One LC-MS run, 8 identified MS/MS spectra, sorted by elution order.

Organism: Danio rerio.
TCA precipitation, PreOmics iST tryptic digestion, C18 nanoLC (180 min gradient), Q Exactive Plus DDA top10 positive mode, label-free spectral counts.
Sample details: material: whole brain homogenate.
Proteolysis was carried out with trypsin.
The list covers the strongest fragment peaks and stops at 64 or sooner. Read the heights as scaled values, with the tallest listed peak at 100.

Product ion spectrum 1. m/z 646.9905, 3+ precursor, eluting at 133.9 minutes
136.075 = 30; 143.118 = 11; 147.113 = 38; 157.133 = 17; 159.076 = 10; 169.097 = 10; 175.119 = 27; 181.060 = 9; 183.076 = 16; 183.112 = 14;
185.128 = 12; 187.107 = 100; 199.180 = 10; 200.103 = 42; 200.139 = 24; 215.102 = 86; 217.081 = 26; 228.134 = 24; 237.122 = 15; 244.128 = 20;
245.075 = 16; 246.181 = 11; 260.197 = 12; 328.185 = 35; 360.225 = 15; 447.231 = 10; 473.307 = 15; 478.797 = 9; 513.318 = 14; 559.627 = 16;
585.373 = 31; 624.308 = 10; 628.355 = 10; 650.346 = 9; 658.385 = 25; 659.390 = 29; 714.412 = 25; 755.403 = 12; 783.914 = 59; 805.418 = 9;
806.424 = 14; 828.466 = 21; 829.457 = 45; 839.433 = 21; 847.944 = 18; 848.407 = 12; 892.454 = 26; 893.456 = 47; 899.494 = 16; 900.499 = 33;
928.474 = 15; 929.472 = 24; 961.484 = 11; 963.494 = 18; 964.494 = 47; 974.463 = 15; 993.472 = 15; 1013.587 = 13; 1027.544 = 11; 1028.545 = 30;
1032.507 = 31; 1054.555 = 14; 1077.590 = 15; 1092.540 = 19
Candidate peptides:
#1 DEQGAERVPQDEPSLLR [0.99]
Share of listed intensity explained: 17% | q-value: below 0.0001 | Observed mass: 1937.950 Da
Annotated peaks:
ion	m/z
y1	175.119
y5	585.373
y6	714.412
y9	1054.555
y13(2+)	755.403
y14(2+)	783.914
y15(2+)	847.944
b2	245.075
y15-17(2+)	839.433
a2	217.081
Looks chimeric with: DVLASM[+15.9949]GQLNVK, 2+, precursor 645.84. Ions: y1 147.113, b2 215.102, y2 246.181, b3 328.185, y3 360.225, y4 473.307, y6 658.385, y7 805.418, y8 892.454, y9 963.494

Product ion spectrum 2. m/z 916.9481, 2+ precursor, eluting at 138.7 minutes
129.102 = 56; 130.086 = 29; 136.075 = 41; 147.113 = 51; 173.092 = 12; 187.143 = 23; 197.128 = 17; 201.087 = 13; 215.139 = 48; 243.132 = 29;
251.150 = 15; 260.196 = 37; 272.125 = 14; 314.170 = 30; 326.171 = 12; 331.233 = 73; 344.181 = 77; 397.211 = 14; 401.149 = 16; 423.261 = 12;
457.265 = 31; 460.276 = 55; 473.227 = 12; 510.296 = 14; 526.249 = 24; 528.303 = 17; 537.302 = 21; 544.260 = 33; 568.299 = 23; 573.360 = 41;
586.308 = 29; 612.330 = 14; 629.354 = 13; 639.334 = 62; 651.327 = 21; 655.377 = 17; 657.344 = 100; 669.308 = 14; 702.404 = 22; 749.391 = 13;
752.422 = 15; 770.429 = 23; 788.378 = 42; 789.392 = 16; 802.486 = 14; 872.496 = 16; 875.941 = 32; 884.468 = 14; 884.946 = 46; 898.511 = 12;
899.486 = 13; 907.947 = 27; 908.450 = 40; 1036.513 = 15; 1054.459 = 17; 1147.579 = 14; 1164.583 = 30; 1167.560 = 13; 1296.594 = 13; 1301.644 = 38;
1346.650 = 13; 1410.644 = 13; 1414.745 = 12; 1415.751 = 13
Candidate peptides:
#1 EAAM[+15.9949]LHQQELENYIK [0.99]
Share of listed intensity explained: 37% | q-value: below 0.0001 | Observed mass: 1831.882 Da
Annotated peaks:
ion	m/z
y1	147.113
y2	260.196
y3	423.261
y4	537.302
y8	1036.513
y9	1164.583
y10	1301.644
y10(2+)	651.327
y11	1414.745
b2	201.087
b3	272.125
b6	669.308
b9	1054.459
b10	1167.560
b11	1296.594
b12	1410.644
y1-18	129.102
y1-17	130.086
y9-17	1147.579
b4-18	401.149
a2	173.092
precursor-64(2+)	884.946
precursor-18(2+)	907.947
precursor-17(2+)	908.450
Imm-Y	136.075
y11+i	1415.751

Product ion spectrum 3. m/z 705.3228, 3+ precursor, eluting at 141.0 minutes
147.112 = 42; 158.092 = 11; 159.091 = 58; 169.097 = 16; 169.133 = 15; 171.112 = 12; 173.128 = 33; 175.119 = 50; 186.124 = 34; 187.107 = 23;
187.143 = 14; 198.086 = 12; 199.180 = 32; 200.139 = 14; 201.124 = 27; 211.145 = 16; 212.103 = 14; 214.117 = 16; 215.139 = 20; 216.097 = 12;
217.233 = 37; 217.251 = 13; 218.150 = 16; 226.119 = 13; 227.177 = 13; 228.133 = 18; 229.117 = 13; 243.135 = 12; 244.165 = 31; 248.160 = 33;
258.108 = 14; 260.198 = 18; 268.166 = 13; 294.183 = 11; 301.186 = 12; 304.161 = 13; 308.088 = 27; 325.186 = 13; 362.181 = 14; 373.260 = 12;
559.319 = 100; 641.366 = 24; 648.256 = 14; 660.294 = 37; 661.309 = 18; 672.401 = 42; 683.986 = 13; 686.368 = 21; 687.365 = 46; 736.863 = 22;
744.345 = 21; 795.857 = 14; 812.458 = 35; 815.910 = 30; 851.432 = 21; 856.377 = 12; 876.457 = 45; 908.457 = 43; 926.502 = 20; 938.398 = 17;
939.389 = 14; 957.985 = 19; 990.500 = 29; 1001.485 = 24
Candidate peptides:
#1 YGKTDDSGNWNGM[+15.9949]IGEVVR [0.90]
Share of listed intensity explained: 28% | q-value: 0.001 | Observed mass: 2112.947 Da
Annotated peaks:
ion	m/z
y1	175.119
y3	373.260
y5	559.319
y6	672.401
y8	876.457
y9	990.500
y1-17	158.092
y4-17(2+)	243.135
y8-64	812.458
y9-64	926.502
Imm-W	159.091

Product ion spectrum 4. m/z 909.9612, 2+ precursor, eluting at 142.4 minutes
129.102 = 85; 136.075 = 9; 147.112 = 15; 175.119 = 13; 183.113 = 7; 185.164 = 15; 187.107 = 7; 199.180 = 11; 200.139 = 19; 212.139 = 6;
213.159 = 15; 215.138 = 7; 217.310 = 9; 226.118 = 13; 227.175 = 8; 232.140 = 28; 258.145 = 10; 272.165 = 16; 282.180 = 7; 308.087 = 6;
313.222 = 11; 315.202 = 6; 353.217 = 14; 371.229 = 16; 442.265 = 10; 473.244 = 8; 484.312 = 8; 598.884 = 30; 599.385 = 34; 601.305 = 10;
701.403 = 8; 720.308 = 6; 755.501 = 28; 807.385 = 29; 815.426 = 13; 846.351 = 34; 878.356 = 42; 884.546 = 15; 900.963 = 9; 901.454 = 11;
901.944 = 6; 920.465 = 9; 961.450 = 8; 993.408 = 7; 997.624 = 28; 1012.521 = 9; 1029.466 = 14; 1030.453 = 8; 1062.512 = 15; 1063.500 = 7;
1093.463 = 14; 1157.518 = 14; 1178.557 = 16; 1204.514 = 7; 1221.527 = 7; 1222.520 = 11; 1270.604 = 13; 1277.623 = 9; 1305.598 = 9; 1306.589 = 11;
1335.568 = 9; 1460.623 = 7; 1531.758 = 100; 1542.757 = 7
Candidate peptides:
#1 SKGPATVEELPSAFEEK [0.90]
Share of listed intensity explained: 20% | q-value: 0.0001 | Observed mass: 1817.908 Da
Annotated peaks:
ion	m/z
y1	147.112
y7	807.385
y8	920.465
y10	1178.557
y11	1277.623
b10	1012.521
y1-18	129.102
y2-18	258.145
precursor-18(2+)	900.963
precursor-17(2+)	901.454
Looks chimeric with: VISALLQTM[+15.9949]EDQSNPR, 2+, precursor 909.46. Ions: y1 175.119, b2 213.159, b4 371.229, y4 473.244, b5 484.312, y5 601.305

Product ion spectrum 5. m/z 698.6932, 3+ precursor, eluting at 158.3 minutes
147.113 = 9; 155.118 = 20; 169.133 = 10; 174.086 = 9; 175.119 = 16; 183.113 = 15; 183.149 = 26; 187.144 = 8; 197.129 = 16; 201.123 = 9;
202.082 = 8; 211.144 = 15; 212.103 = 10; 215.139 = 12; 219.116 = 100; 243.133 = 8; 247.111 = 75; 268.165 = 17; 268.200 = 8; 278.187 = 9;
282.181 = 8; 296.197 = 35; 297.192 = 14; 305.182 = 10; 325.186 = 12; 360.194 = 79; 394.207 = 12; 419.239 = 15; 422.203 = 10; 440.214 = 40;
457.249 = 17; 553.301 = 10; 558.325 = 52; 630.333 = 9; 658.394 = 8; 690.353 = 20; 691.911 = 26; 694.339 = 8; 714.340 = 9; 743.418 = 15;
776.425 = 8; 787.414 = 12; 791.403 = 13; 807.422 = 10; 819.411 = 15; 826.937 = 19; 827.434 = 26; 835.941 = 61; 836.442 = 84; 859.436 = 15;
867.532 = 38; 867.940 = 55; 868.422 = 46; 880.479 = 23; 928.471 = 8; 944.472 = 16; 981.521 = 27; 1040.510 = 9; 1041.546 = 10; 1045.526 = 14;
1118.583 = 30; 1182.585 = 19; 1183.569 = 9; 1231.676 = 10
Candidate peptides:
#1 M[+15.9949]VIPGGIDIHTHLQM[+15.9949]PFR [0.99]
Share of listed intensity explained: 62% | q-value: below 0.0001 | Observed mass: 2093.058 Da
Annotated peaks:
ion	m/z
y1	175.119
y3	419.239
y5	694.339
y6	807.422
y7	944.472
y8	1045.526
y9	1182.585
y14(2+)	819.411
y15(2+)	867.940
b2	247.111
b3	360.194
b4	457.249
y5-64	630.333
y6-64	743.418
y7-64	880.479
y8-64	981.521
y9-64	1118.583
y10-64	1231.676
y14-64(2+)	787.414
y15-64(2+)	835.941
y15-17(2+)	859.436
b2-64	183.113
b3-64	296.197
a2	219.116
int PGG	212.103
int IPG	268.165
int IPGG	325.186
int PGGID	440.214
int PGGIDI	553.301
y15-64(2+)+i	836.442

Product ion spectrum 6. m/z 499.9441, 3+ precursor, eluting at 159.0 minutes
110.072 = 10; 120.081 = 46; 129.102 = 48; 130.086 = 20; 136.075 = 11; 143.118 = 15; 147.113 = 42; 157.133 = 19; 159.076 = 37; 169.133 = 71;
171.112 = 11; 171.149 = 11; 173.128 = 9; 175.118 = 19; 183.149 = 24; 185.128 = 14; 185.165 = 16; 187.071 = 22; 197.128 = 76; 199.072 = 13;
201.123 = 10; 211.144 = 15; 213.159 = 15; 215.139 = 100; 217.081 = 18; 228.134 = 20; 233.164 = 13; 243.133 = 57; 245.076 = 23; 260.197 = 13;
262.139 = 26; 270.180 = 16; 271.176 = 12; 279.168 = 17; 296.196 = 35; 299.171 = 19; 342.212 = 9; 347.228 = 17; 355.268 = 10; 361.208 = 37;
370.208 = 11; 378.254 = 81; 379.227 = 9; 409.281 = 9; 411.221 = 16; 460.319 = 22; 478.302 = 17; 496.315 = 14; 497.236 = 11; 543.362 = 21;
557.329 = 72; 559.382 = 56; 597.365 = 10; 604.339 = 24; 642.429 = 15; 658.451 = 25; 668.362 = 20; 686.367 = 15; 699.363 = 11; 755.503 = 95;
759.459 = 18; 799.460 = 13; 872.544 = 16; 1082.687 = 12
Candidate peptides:
#1 IAGGLASELEPVVDK [0.99]
Share of listed intensity explained: 24% | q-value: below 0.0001 | Observed mass: 1496.810 Da
Annotated peaks:
ion	m/z
y1	147.113
y2	262.139
y3	361.208
y5	557.329
y5(2+)	279.168
y6	686.367
y7	799.460
b2	185.128
b4	299.171
b8	699.363
y1-18	129.102
y1-17	130.086
y6-18	668.362
a2	157.133
a4	271.176

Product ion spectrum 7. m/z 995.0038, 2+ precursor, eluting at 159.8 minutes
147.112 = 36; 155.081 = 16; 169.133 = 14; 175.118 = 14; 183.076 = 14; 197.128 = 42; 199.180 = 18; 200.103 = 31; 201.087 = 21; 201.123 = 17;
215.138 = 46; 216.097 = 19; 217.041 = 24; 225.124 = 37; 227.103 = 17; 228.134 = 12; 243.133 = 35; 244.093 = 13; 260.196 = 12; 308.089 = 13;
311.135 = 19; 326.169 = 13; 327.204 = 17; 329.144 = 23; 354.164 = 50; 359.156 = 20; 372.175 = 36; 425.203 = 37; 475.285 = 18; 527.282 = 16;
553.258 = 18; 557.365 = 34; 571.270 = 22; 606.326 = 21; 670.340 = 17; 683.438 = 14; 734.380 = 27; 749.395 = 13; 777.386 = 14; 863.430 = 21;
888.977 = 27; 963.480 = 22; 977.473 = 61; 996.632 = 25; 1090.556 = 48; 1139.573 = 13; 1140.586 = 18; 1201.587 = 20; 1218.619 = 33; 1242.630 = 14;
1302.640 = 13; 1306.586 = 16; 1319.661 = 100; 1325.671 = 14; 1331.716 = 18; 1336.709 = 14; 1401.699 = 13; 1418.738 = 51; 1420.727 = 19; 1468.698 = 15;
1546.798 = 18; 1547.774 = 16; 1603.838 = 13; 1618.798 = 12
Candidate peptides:
#1 ELEAQVTQLNEQMNTLK [0.99]
Share of listed intensity explained: 63% | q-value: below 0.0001 | Observed mass: 1987.993 Da
Annotated peaks:
ion	m/z
y1	147.112
y2	260.196
y4	475.285
y5	606.326
y6	734.380
y7	863.430
y8	977.473
y9	1090.556
y10	1218.619
y11	1319.661
y12	1418.738
y13	1546.798
b2	243.133
b3	372.175
b5	571.270
b6	670.340
y10-17	1201.587
y11-17	1302.640
y12-17	1401.699
b2-18	225.124
b3-18	354.164
b4-18	425.203
b5-18	553.258
a2	215.138
int EA-18	183.076
int AQ	200.103
int EA	201.087
int VT	201.123
int NT	216.097
int QV	228.134
int NE	244.093
int EAQ-18	311.135
int EAQ	329.144

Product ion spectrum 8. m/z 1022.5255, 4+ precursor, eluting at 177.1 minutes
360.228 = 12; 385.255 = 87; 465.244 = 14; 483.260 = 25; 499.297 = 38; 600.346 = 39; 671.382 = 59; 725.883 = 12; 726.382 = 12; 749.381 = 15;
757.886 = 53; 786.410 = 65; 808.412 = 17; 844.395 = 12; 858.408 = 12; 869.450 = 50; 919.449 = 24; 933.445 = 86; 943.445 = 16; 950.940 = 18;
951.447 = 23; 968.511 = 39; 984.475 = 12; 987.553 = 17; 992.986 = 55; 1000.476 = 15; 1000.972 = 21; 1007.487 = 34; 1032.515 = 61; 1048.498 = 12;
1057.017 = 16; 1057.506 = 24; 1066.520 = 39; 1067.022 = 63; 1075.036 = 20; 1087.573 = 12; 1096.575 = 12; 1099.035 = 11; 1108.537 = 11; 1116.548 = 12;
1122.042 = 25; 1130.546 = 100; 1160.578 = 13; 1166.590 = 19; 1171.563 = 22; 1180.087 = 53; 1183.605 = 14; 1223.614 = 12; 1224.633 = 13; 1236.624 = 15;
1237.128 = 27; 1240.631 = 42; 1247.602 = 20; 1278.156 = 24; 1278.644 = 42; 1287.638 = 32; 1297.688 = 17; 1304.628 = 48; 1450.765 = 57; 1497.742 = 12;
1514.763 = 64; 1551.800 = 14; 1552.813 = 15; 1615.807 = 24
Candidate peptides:
#1 VFLGQSIDNLHSHFQNFFQVITPLGSQVM[+15.9949]DATNPIR [0.90]
Share of listed intensity explained: 77% | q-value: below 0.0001 | Observed mass: 4086.073 Da
Annotated peaks:
ion	m/z
y3	385.255
y4	499.297
y5	600.346
y6	671.382
y7	786.410
y8	933.445
y9	1032.515
y10	1160.578
y11	1247.602
y12	1304.628
y14	1514.763
y14(2+)	757.886
y15	1615.807
y15(2+)	808.412
b3	360.228
b10	1087.573
b11	1224.633
b16(2+)	919.449
b17(2+)	992.986
b18(2+)	1066.520
b19(2+)	1130.546
b20(2+)	1180.087
b21(2+)	1236.624
y8-64	869.450
y9-64	968.511
y10-64	1096.575
y11-64	1183.605
y12-64	1240.631
y14-64	1450.765
y14-17	1497.742
y14-64(2+)	725.883
b17-17(2+)	984.475
b18-18(2+)	1057.506
b19-17(2+)	1122.042
b20-17(2+)	1171.563
b22-17(2+)	1278.644
y14-64(2+)+i	726.382
b18(2+)+i	1067.022
b21(2+)+i	1237.128